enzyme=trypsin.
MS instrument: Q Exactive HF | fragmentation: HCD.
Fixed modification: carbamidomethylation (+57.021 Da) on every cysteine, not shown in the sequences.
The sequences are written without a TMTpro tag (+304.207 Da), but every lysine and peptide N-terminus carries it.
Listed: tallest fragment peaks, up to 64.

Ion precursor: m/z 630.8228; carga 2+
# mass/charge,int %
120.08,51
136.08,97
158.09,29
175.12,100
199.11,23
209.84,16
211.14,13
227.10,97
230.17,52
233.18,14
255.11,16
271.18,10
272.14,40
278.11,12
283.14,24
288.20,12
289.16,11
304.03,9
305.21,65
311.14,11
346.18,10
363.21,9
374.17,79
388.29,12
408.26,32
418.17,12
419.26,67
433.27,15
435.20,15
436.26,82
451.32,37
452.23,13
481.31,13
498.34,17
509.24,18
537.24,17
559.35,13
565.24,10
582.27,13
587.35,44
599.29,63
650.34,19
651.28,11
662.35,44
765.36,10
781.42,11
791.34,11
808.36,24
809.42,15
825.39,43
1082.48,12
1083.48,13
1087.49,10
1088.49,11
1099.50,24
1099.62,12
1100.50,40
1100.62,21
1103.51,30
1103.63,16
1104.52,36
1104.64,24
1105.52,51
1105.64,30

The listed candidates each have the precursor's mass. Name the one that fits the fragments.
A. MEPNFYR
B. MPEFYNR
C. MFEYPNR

B, peptide MPEFYNR. b and y ions with a match: 5 for A, 8 for B and 4 for C.

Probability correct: 99%
Fragment annotation: 175.12: y1; 136.08: Y immonium; 436.26: b1; 374.17: PEF internal; 305.21: intact tag; 599.29: y4; 120.08: F immonium; 662.35: b3; 825.39: y6; 272.14: y2-NH3; 408.26: a1; 158.09: y1-NH3; 808.36: y6-NH3; 537.24: PEFY internal; 809.42: b4; 435.20: y3-NH3; 582.27: y4-NH3; 452.23: y3; 289.16: y2; 651.28: PEFYN internal; 781.42: a4